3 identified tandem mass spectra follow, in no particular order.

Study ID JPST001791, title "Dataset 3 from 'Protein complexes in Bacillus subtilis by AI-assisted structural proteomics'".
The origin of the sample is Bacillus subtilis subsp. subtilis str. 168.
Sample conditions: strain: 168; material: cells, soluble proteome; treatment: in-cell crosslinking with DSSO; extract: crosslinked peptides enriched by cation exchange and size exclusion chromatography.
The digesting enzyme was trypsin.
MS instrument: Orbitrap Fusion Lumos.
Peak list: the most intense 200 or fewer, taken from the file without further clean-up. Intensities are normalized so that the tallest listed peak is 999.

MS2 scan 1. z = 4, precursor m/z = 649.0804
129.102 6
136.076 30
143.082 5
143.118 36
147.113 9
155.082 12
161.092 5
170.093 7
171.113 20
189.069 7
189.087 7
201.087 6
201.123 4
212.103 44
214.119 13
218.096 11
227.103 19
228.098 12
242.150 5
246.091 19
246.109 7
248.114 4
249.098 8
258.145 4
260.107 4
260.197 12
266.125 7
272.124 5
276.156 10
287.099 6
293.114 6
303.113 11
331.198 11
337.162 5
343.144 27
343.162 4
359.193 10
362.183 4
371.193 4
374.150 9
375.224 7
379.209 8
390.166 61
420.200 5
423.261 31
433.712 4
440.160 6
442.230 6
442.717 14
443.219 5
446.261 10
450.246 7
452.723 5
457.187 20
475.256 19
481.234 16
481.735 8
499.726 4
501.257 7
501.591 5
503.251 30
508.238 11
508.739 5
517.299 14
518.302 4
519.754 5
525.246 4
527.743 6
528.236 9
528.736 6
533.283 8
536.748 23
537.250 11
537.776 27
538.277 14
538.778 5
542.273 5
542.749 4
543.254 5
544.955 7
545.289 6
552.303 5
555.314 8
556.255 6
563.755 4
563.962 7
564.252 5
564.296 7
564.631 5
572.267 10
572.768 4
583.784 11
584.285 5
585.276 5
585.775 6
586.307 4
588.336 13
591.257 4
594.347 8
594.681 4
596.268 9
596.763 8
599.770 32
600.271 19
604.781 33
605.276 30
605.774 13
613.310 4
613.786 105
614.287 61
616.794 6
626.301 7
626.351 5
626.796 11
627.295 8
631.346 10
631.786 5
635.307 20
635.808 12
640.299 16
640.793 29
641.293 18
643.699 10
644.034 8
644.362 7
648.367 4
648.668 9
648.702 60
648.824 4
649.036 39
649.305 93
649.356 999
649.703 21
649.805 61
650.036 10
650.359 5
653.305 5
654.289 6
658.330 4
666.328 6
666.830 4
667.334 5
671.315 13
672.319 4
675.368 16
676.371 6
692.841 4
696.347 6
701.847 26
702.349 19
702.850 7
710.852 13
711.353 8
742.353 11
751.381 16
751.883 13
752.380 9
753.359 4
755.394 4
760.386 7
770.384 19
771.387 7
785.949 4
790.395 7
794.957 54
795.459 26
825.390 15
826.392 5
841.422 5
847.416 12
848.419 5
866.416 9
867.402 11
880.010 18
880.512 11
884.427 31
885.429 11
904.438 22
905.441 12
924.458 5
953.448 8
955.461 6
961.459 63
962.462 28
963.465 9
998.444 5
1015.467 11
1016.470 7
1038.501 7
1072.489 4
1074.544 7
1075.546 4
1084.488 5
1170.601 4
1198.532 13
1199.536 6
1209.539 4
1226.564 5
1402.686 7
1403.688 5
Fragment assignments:
ion	m/z
y1-H2O	129.10
imm. Y	136.08
a2	143.12
y1	147.11
b2	171.11
AAA internal	214.12
b3	242.15
y2-H2O	258.15
AEA internal	272.12
y2	276.16
GGGD internal	287.10
b4	371.19
y3	375.22
b5	442.23
y4	446.26
y10²⁺	452.72
y11²⁺	481.23
y11²⁺ M+1	481.74
KDTY internal	508.24
y5	517.30
y5 M+1	518.30
y12²⁺	537.78
y12²⁺ M+1	538.28
y12²⁺ M+2	538.78
b6	555.31
y6	588.34
b7	626.35
y7	675.37
y7 M+1	676.37
b14-H2O²⁺	701.85
b14-H2O²⁺ M+1	702.35
b14-H2O²⁺ M+2	702.85
b14²⁺	710.85
b14²⁺ M+1	711.35
b15-H2O²⁺	751.38
b15-H2O²⁺ M+1	751.88
b15-H2O²⁺ M+2	752.38
b8	755.39
b15²⁺	760.39
y8	790.40
y26³⁺	841.42
y9	847.42
y9 M+1	848.42
y10	904.44
y10 M+1	905.44
y11	961.46
y11 M+1	962.46
y11 M+2	963.47
y12	1074.54
y12 M+1	1075.55
b12	1170.60
b14-H2O	1402.69
b14-H2O M+1	1403.69
Proposed peptide: AVAEALAEAKDTYSVIGGGDSAAAVEK, firm, 99%
Calculated mass: 2592.2919 Da
Precursor mass error: +0.2 ppm
Bond coverage: 22 of 26
Source protein: Phosphoglycerate kinase (pgk, P40924)
Residues whose order the peaks leave open: A9-T12, Y13-S14

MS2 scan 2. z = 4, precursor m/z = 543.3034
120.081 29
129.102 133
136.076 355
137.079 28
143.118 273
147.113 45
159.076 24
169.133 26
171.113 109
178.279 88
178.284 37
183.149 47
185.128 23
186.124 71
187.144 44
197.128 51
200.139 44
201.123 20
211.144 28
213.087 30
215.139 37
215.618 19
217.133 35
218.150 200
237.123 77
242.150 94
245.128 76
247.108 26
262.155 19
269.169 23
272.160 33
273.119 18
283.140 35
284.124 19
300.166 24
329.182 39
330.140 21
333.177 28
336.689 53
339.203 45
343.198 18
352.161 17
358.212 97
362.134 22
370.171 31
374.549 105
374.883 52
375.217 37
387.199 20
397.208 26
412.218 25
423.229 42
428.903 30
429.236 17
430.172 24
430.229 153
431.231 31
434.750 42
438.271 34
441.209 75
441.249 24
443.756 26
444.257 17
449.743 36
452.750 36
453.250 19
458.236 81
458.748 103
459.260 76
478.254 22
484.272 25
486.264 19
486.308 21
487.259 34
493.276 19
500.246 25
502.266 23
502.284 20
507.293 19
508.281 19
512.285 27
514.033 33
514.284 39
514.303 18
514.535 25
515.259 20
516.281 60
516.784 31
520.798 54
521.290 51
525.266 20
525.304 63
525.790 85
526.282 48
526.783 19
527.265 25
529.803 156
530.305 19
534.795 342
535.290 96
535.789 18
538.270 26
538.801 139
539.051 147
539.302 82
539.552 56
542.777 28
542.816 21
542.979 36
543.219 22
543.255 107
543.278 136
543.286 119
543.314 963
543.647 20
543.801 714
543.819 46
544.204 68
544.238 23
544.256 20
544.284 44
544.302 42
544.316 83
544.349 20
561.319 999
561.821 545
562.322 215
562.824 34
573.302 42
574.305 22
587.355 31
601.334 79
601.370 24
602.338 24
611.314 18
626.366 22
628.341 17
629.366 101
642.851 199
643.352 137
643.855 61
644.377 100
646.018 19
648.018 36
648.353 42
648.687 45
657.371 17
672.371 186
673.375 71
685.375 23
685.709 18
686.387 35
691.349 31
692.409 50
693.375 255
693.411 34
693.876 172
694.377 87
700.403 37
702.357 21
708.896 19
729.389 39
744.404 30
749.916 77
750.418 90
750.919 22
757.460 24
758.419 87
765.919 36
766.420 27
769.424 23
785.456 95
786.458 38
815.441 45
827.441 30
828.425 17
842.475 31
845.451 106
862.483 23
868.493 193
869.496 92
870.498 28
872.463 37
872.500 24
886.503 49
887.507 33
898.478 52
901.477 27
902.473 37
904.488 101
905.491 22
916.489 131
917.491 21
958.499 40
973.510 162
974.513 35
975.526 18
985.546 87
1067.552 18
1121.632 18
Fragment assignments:
ion	m/z
y1-H2O	129.10
imm. Y	136.08
imm. Y M+1	137.08
y1	147.11
a2	169.13
PI-CO internal	183.15
AL internal	185.13
LT-CO internal	187.14
b2	197.13
y2-H2O	200.14
y2-NH3	201.12
PI internal	211.14
PD internal	213.09
LT internal	215.14
y4²⁺	215.62
y2	218.15
IQ internal	242.15
y5²⁺	272.16
PDA internal	284.12
y3	333.18
PIQ internal	339.20
y10³⁺	374.55
y10³⁺ M+1	374.88
y10³⁺ M+2	375.22
LPDA internal	397.21
y4-H2O	412.22
y11³⁺	428.90
y11³⁺ M+1	429.24
y4	430.23
y4 M+1	431.23
b4	438.27
PIQY internal	502.27
y5-H2O	525.30
y5-NH3	526.28
prec-H2O⁴⁺	538.80
prec-NH3⁴⁺	539.05
prec-NH3⁴⁺ M+1	539.30
prec-NH3⁴⁺ M+2	539.55
y10²⁺	561.32
y10²⁺ M+1	561.82
y10²⁺ M+2	562.32
y10²⁺ M+3	562.82
PIQYA internal	573.30
PIQYA internal M+1	574.31
b5	601.33
b5 M+1	602.34
y11²⁺	642.85
y11²⁺ M+1	643.35
y11²⁺ M+2	643.86
a6	644.38
b6	672.37
b6 M+1	673.38
PIQYAL internal	686.39
PDRLPL internal	692.41
y12²⁺	693.38
PDRLPL internal M+1	693.41
y12²⁺ M+1	693.88
y12²⁺ M+2	694.38
y13²⁺	749.92
y13²⁺ M+1	750.42
y13²⁺ M+2	750.92
a7	757.46
b13²⁺	765.92
b13²⁺ M+1	766.42
b7	785.46
b7 M+1	786.46
b8-H2O	868.49
b8-H2O M+1	869.50
b8-H2O M+2	870.50
b8	886.50
b8 M+1	887.51
y10	1121.63
Proposed peptide: VPIQYALTYPDRLPLPDAK, firm, 99%
Calculated mass: 2169.1834 Da
Precursor mass error: +0.5 ppm
Bond coverage: 13 of 18
Source protein: 1-deoxy-D-xylulose 5-phosphate reductoisomerase (dxr, O31753)
Residues whose order the peaks leave open: V1-P2, I3-Q4, P10-L13

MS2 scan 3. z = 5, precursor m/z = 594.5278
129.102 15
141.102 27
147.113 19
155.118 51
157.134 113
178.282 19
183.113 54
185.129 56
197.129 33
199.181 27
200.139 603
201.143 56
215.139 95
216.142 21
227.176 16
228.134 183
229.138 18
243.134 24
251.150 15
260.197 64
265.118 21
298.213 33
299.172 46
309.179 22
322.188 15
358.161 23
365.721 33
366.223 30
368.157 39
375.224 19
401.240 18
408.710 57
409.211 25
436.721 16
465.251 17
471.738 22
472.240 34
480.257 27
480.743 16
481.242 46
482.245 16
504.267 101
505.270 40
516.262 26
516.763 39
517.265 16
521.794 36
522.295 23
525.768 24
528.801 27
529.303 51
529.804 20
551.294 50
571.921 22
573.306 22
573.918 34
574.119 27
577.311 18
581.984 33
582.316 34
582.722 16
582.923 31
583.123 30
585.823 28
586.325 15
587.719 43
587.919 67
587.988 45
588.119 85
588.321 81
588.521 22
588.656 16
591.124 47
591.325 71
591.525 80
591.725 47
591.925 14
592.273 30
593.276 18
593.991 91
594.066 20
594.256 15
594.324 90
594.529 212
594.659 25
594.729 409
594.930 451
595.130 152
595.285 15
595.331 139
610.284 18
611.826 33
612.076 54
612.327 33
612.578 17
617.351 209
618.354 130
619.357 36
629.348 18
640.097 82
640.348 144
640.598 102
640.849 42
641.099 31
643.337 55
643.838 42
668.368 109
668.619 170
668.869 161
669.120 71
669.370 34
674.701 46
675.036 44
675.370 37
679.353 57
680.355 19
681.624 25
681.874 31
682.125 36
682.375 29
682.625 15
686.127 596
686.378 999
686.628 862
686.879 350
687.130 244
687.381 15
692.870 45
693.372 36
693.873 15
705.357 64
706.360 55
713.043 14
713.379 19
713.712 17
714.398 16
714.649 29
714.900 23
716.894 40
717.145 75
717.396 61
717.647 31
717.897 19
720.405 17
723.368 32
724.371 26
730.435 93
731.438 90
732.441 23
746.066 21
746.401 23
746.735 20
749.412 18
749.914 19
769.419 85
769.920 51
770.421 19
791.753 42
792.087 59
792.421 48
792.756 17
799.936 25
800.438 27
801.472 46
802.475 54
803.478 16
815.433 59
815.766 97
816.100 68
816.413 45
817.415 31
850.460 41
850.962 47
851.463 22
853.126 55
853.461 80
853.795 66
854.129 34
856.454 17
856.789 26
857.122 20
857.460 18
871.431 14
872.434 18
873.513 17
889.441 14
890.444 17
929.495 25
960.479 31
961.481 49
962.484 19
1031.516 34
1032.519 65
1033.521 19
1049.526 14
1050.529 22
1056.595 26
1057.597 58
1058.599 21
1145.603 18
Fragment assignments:
ion	m/z
a2	200.14
a2 M+1	201.14
b2	228.13
b2 M+1	229.14
b3	299.17
y2	322.19
y7²⁺	408.71
y7²⁺ M+1	409.21
y8²⁺	465.25
y4	480.26
y9²⁺	521.79
y9²⁺ M+1	522.30
y5	551.29
y10-NH3²⁺	577.31
y10²⁺	585.82
y10²⁺ M+1	586.33
prec-NH3⁵⁺	591.12
prec-NH3⁵⁺ M+1	591.33
prec-NH3⁵⁺ M+2	591.53
prec-NH3⁵⁺ M+3	591.73
prec⁵⁺	594.53
prec⁵⁺ M+1	594.73
prec⁵⁺ M+2	594.93
prec⁵⁺ M+3	595.13
y11²⁺	643.34
y11²⁺ M+1	643.84
y18³⁺	674.70
y18³⁺ M+1	675.04
y18³⁺ M+2	675.37
y6	679.35
y6 M+1	680.36
y12²⁺	692.87
y12²⁺ M+1	693.37
y12²⁺ M+2	693.87
y19³⁺	713.04
y19³⁺ M+1	713.38
y19³⁺ M+2	713.71
y20³⁺	746.07
y20³⁺ M+1	746.40
y20³⁺ M+2	746.74
y13²⁺	749.41
y13²⁺ M+1	749.91
y21³⁺	791.75
y21³⁺ M+1	792.09
y21³⁺ M+2	792.42
y21³⁺ M+3	792.76
y14²⁺	799.94
y14²⁺ M+1	800.44
y22³⁺	815.43
y22³⁺ M+1	815.77
y22³⁺ M+2	816.10
y7	816.41
y7 M+1	817.42
y15²⁺	850.46
y15²⁺ M+1	850.96
y15²⁺ M+2	851.46
y23³⁺	853.13
y23³⁺ M+1	853.46
y23³⁺ M+2	853.80
y23³⁺ M+3	854.13
y8	929.50
Proposed peptide: NIAIIAHVDHGKTTLVDQLLHQAGTFR, firm, 99%
Calculated mass: 2967.6043 Da
Precursor mass error: -0.6 ppm
Bond coverage: 21 of 26
Source protein: Large ribosomal subunit assembly factor BipA (bipA, O07631)
Residues whose order the peaks leave open: N1-I2, H10-K12, G24-T25, F26-R27